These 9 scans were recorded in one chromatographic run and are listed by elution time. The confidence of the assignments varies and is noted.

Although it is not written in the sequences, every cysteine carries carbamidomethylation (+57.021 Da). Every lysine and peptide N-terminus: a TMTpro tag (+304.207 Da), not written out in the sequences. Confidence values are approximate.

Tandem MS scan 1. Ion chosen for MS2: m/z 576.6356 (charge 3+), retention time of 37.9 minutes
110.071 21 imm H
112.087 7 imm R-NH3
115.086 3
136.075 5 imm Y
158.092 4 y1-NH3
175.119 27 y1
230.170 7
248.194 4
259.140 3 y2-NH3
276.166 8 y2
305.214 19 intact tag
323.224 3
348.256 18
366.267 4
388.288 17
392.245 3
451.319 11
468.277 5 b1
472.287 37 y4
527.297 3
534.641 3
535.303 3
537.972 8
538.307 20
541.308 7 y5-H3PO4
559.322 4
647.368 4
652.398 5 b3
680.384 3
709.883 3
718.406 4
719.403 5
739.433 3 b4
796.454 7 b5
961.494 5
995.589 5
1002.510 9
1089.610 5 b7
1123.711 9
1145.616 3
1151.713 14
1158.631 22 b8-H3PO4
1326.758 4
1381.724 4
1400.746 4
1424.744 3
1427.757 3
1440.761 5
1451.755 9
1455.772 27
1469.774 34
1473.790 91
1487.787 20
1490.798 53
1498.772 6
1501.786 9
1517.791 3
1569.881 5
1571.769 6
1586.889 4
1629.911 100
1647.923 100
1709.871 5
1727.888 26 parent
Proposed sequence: YALSGHRS[Phospho]PVTR
Reliability: 0.99

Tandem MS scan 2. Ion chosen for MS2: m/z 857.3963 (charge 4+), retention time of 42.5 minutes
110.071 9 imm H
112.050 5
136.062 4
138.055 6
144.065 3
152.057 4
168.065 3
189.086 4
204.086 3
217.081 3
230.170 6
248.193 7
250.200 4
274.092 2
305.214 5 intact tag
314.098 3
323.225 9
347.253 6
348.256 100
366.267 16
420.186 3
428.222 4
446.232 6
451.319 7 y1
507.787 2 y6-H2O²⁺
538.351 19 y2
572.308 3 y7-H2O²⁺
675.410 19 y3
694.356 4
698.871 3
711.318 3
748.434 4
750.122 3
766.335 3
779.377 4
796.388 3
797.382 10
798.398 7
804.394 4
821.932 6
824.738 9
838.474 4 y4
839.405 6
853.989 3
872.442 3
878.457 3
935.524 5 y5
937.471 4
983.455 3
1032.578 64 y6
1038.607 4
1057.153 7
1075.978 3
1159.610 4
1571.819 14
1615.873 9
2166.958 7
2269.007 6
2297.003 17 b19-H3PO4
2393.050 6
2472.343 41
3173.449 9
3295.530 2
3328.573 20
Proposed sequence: DTDSTGSPDRDGMQPS[Phospho]PHEPPYHSK
Reliability: 0.35
Other candidates: DTDSTGS[Phospho]PDRDGMQPSPHEPPYHSK (0.25); DTDS[Phospho]TGSPDRDGMQPSPHEPPYHSK (0.15); DT[Phospho]DSTGSPDRDGMQPSPHEPPYHSK (0.10)
These differ only in where the modification sits.

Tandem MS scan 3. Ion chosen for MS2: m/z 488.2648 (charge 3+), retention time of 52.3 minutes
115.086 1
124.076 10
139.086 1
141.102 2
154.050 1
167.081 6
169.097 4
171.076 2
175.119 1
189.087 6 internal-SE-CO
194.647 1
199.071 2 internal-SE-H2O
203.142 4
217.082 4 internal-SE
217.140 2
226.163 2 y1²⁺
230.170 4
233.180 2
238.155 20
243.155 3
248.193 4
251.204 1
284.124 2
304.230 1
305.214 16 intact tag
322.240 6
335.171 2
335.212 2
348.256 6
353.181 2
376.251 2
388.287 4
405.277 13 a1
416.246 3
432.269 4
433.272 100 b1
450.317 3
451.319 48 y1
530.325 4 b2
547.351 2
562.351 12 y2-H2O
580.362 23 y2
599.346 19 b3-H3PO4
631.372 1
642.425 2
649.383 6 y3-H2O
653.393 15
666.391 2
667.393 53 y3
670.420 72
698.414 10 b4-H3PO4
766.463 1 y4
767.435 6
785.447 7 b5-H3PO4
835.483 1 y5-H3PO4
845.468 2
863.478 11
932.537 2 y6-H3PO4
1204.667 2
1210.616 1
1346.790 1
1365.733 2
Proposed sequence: QPS[Phospho]VSEK
Reliability: 0.99

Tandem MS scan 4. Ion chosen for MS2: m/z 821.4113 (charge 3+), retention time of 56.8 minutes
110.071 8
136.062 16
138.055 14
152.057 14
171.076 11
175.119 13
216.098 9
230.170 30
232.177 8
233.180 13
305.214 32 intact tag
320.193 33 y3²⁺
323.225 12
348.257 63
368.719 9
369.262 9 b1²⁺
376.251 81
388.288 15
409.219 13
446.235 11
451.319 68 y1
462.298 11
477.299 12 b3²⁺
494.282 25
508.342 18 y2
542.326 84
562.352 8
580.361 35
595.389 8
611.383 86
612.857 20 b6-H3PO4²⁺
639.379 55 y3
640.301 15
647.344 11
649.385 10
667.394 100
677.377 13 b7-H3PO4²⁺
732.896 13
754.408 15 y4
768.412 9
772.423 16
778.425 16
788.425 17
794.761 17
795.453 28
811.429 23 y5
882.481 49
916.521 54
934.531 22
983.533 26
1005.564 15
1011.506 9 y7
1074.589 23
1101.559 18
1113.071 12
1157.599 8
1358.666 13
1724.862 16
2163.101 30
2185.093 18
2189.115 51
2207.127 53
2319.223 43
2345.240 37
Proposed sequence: KSETTS[Phospho]EEAGDMGK
Reliability: 0.50
Other candidates: KSETT[Phospho]SEEAGDMGK (0.25); KSET[Phospho]TSEEAGDMGK (0.20)
These differ only in where the modification sits.
Probable second peptide in the scan: APS[Phospho]PPPTASNSSTSQSEK, 3+, precursor 821.07. Ions: 580.361 y2, 640.301 b3, 667.394 y3, 795.453 y4, 882.481 y5, 983.533 y6, 1157.599 y8, 1358.666 y10, 1724.862 y14

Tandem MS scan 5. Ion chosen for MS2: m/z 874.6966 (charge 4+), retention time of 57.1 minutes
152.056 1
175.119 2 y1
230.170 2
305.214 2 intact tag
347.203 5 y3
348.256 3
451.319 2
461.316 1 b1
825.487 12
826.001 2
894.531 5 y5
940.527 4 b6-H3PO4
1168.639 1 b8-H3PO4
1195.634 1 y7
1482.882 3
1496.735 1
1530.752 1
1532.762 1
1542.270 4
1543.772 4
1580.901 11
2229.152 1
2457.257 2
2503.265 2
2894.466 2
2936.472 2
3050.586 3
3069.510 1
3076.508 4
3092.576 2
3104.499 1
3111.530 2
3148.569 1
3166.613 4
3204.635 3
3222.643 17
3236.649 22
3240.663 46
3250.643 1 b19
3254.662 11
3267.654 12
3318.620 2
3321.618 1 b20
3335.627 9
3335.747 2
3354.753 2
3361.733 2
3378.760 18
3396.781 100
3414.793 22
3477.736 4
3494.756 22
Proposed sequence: RPQANS[Phospho]VESEQKEEWDKDTAR
Reliability: 0.80
Other candidates: RPQANSVES[Phospho]EQKEEWDKDTAR (0.10)
These differ only in where the modification sits.

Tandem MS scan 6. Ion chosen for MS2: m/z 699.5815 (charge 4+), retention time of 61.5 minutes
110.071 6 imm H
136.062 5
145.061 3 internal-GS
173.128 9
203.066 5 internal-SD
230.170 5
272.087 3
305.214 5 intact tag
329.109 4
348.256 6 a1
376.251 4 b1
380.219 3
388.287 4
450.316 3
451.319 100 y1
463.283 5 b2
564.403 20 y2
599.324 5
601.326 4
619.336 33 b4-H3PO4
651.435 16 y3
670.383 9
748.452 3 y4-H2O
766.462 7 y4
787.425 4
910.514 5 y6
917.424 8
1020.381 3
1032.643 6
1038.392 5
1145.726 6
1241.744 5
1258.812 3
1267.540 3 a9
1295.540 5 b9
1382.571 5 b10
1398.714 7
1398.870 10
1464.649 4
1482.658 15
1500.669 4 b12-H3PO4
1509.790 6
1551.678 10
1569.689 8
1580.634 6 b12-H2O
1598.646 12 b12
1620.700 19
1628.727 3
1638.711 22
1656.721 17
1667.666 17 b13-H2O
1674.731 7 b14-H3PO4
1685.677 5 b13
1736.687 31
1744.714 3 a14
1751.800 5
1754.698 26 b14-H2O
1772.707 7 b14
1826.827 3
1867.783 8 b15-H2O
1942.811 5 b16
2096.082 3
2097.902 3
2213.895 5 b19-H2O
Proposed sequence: ASSS[Phospho]PPCSHSSESSLGSDSIK
Reliability: 0.70
Other candidates: ASS[Phospho]SPPCSHSSESSLGSDSIK (0.20); ASSSPPCS[Phospho]HSSESSLGSDSIK (0.05)
These differ only in where the modification sits.

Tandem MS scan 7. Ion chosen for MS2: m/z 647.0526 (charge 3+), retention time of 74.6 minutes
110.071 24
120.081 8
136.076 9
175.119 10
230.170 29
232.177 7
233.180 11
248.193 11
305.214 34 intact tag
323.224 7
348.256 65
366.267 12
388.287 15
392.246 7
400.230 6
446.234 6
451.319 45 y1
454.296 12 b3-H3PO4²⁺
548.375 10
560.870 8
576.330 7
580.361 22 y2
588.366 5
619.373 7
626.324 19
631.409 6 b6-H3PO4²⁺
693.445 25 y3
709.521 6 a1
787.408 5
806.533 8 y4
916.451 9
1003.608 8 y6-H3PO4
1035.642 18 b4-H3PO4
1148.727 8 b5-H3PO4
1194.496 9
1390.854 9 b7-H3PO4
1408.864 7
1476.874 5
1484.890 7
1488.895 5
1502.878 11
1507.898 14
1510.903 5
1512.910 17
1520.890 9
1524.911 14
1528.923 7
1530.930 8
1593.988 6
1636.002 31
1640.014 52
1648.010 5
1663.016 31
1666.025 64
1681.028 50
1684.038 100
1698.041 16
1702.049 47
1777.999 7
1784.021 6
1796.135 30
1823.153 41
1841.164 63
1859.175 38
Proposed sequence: KTS[Phospho]QLLEK
Reliability: 0.80
Other candidates: KT[Phospho]SQLLEK (0.10)
These differ only in where the modification sits.

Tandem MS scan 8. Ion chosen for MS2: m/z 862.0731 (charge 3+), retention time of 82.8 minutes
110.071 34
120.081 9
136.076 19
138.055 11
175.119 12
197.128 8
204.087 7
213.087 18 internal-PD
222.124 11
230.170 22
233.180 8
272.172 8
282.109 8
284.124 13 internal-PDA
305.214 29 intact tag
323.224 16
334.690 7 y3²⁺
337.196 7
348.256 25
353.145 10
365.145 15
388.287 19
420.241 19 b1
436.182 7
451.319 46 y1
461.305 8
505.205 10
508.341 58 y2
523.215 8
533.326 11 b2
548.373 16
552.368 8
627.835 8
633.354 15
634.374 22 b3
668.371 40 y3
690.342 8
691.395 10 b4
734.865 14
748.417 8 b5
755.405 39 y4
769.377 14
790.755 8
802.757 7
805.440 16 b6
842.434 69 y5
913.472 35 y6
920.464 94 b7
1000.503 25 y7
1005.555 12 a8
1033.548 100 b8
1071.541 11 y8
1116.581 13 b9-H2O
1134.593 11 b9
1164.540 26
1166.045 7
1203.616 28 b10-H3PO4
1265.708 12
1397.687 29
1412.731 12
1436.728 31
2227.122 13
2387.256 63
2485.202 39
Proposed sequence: DLTGGGDLTS[Phospho]PDASASSCGK
Reliability: 0.98

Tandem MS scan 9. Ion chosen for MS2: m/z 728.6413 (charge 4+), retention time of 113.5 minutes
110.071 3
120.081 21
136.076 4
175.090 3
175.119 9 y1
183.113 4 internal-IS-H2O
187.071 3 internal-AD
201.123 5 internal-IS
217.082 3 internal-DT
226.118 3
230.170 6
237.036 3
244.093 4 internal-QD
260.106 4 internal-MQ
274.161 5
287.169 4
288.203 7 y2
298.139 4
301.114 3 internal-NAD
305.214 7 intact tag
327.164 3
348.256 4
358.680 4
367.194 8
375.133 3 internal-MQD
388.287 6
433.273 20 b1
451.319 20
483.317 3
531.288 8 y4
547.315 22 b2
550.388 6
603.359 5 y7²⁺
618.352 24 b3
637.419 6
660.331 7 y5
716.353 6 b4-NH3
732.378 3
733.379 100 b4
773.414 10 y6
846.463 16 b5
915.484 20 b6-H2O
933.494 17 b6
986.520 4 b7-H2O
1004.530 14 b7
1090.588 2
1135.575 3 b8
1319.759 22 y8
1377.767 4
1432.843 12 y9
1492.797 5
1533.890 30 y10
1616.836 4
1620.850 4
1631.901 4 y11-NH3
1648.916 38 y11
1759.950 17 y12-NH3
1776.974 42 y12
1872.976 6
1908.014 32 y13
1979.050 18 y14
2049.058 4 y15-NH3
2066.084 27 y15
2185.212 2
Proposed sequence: QNADISAMQDTINKLENELR
Reliability: 0.99

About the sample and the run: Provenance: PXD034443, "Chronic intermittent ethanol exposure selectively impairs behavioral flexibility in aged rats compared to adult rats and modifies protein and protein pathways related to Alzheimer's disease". Species sampled: Rattus norvegicus. Young adult (8 weeks) and aged (70 weeks) rats received ethanol or water by gavage every other day ten times, then were tested for spatial memory and behavioral flexibility. Hippocampal proteomes and phosphoproteomes were compared between ethanol- and water-treated rats within each age group using TMTpro multiplexing, with one plex per age group fractionated into many runs. Experimental condition: material: hippocampus; time: aged (70 weeks old at start); extract: phosphopeptide enrichment; tmt mix: ethanol gavage and water gavage rats; fraction: 5. The protease here was trypsin. The mass spectrometer was Q Exactive HF.